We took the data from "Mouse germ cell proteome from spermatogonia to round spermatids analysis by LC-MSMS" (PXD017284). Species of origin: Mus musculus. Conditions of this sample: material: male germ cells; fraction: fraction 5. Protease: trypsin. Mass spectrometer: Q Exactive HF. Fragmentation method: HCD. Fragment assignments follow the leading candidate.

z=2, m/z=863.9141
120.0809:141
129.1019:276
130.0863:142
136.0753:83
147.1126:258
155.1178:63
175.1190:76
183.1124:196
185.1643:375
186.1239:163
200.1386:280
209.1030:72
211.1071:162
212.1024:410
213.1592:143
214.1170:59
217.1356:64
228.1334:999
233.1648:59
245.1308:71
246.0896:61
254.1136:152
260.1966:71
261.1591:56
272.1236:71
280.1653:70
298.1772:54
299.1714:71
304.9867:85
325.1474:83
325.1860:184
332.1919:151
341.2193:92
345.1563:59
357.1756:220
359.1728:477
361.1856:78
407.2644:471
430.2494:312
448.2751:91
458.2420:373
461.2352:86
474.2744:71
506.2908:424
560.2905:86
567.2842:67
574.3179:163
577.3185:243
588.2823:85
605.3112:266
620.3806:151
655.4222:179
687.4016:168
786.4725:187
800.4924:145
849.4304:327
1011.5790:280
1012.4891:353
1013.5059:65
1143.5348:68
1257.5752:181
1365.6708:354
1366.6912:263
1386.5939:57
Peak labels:
y1-H2O: 129.1019
y1-NH3: 130.0863
imm Y: 136.0753
y1: 147.1126
a2: 200.1386
b2-NH3: 211.1071
b2: 228.1334
b3: 341.2193
internal-NLE: 357.1756
y4: 448.2751
y5-NH3: 560.2905
y5: 577.3185
y8: 849.4304
y9: 1012.4891
y10: 1143.5348
y11: 1257.5752
First choice: LNLENMYGSQESLTK (prob. 0.98)
Molecular formula: C73H119N19O27S
Monoisotopic mass: 1725.8244 Da
Bonds covered: 9 of 14
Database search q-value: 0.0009
From protein: Protein RRP5 homolog (Pdcd11, Q6NS46)
Species: Mus musculus
Observed mass: 1725.814 Da